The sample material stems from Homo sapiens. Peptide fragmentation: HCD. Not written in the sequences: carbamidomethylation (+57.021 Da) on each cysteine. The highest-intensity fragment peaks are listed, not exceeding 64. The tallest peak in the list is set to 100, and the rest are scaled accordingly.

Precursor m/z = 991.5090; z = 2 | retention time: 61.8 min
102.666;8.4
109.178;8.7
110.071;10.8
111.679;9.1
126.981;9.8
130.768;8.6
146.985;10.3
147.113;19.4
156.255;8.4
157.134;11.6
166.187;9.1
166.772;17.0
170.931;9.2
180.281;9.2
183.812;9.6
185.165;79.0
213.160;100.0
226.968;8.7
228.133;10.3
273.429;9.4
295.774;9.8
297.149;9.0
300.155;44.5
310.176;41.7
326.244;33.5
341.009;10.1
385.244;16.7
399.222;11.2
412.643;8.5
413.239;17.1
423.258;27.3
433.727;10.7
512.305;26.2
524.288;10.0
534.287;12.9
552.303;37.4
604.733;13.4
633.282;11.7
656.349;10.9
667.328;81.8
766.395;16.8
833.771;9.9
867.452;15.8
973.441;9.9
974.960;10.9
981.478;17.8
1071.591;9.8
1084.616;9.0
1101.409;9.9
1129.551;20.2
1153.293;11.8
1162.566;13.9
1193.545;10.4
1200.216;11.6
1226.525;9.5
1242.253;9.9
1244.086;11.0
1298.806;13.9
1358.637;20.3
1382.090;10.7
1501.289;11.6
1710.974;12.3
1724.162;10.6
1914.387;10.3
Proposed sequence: VLLADINDFNTVN(+0.98)EIYK
Confidence: very strong
Theoretical neutral mass: 1981.0044 Da | Species: Homo sapiens | Observed mass: 1981.003 Da | Order not fixed by the main ion series: V1-L2, A4-D5, I6-N10
Assigned peaks: y1 at 147.113, y2 at 310.176, y3 at 423.258, y4 at 552.303, y5 at 667.328, y6 at 766.395, y7 at 867.452, b2 at 213.160, b3 at 326.244, b5 at 512.305, y4-18 at 534.287, a2 at 185.165, int. IN at 228.133, int. LAD at 300.155, int. LLAD at 413.239